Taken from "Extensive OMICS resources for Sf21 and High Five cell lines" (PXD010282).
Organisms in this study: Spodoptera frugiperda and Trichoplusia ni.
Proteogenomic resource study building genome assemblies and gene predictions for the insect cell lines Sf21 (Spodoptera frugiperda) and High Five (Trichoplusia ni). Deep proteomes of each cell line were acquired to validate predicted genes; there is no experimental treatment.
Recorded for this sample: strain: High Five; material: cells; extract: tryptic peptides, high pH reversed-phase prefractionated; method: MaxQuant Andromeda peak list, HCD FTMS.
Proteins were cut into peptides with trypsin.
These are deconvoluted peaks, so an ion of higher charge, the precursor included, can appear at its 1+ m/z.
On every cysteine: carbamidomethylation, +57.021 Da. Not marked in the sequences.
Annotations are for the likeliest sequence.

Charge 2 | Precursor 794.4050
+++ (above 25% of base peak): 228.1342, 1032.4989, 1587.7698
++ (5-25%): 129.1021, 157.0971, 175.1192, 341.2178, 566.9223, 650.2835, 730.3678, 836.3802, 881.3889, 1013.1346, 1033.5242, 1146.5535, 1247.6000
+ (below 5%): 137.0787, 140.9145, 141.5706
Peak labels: 836.3802 (y_7), 1032.4989 (y_9), 1146.5535 (y_10), 1247.6000 (y_11), 157.0971 (b_1), 228.1342 (b_2), 341.2178 (b_3), 129.1021 (a_1)
Proposed peptides: {"[+43.0058]-IALTNPVCTEIGEK": "40%"}
Neutral mass: 1586.795 Da